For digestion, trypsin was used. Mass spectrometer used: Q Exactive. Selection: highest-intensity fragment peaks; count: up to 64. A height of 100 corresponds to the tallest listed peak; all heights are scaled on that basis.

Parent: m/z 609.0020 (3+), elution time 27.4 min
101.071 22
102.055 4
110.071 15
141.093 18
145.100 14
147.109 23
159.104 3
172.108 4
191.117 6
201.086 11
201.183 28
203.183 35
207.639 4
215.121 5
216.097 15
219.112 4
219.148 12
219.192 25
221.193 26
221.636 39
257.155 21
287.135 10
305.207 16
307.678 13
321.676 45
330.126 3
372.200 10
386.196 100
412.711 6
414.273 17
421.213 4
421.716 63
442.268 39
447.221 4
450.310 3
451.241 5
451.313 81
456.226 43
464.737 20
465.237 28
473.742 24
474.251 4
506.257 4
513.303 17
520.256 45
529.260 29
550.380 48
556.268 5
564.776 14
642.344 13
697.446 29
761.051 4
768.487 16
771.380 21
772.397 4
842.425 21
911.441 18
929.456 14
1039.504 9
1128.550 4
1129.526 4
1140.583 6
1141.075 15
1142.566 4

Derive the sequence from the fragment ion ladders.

Precursor m/z = 609.0020, charge = 3+, neutral mass = 1823.984 Da.

We read the y series from the C-terminus, starting from water plus a proton (19.018):
y1 451.313: +432.295 = K(+304.21)
y2 550.380: +99.067 = V
y3 697.446: +147.066 = F
y4 768.487: +71.041 = A
From the end of the y ladder to the whole peptide (MH+): 1056.50 = residues left unassigned

Take a proton (1.007) as the start and read the b series from the N-terminus:
b1 442.268: +441.261 = H with the terminal +304.21
b2 513.303: +71.035 = A
b3 642.344: +129.041 = E
b4 771.380: +129.036 = E
b5 842.425: +71.045 = A
b6 929.456: +87.031 = S
b8 1128.550: +199.094 = a mass that would fit A + Q
Spacing between the final b ion and MH+ minus water: 678.43 = residues left unassigned

From b 929.456, y 768.487 and the neutral mass: 128.06 = Q

Answer: the peptide is (+304.21)-HAEEASQAFVK(+304.21), with calculated mass 1823.999 Da.

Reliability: 99%
Assigned peaks: 386.196: b4++ | 451.313: y1 | 421.716: b5++ | 550.380: y2 | 321.676: b3++ | 520.256: b7-H2O++ | 456.226: b6-H2O++ | 442.268: b1 | 221.636: b1++ | 529.260: b7++ | 697.446: y3 | 465.237: b6++ | 101.071: imm(Q) | 771.380: b4 | 257.155: b2++ | 842.425: b5 | 911.441: b6-H2O | 414.273: a1 | 513.303: b2 | 768.487: y4 | 305.207: cleaved tag | 216.097: internal-SQ | 110.071: imm(H) | 929.456: b6 | 564.776: b8++ | 642.344: b3 | 201.086: internal-AE | 1039.504: b7-H2O | 412.711: b5-H2O++ | 191.117: internal-AF-CO | 556.268: b8-NH3++ | 1128.550: b8 | 219.112: internal-AF | 102.055: imm(E) | 330.126: internal-AEE